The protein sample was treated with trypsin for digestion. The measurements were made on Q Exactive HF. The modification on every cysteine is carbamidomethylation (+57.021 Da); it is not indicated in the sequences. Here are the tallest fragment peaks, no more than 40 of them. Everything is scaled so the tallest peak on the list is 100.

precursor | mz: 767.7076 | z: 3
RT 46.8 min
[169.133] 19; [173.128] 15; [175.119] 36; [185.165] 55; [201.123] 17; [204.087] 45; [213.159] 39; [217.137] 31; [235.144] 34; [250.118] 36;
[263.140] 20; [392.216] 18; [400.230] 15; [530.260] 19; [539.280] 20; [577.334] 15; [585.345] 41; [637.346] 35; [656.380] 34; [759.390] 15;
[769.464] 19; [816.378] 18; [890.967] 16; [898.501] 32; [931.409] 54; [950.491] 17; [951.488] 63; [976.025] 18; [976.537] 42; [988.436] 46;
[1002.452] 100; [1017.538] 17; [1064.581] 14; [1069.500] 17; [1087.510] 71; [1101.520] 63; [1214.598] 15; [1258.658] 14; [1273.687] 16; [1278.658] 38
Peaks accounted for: 392.22 y4+, 539.28 y5+ +F, 816.38 y7+ +NY, 931.41 y8+ +D, 1002.45 y9+ +A, 1101.52 y10+ +V, 1214.60 y11+ +I, 988.44 b8+, 1087.51 b9+ +V, 1069.50 b9-H2O+, 217.14 a2+
Suggested sequence: LMENEKNEVIVADNYFTGSK
How sure: 0.90
Modifications: none | Formula: C100H157N25O35S | Mass error: +0.7 ppm | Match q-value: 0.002 | Neutral mass: 2300.101 Da | Stretches of unproven order: L1-E8, N14-Y15, T17-K20